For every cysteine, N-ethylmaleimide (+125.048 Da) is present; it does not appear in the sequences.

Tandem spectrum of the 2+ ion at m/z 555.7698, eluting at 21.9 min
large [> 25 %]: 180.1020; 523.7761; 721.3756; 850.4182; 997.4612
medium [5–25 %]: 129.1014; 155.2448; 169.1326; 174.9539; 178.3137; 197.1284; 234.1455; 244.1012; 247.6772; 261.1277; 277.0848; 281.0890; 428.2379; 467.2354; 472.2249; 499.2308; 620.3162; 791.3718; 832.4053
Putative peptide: IM(+15.99)ETGSELSK
Confidence: 95%
PTMs: oxidation on M2; Calculated mass: 1109.5274 Da; Mass error: -2.2 ppm; Matched intensity: 60%; Cleavages seen: 4 of 9; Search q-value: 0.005; Measured neutral mass: 1109.525 Da
Identified fragments:
ion	m/z
y1-H2O	129.1014
b2-CH4SO	197.1284
y2	234.1455
b2	261.1277
M(+15.99)E internal	277.0848
y9++	499.2308
precursor-CH4SO++	523.7761
y7	721.3756
y8-H2O	832.4053
y8	850.4182
y9	997.4612

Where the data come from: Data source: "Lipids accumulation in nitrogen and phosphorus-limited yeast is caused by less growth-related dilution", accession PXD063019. The study's record names Yarrowia lipolytica and Rhodotorula toruloides. Experimental condition: strain: IFO0880; material: cells; method: label-free data-dependent acquisition, Orbitrap Fusion Lumos. Protein digestion was performed with trypsin. The data were collected using HCD fragmentation.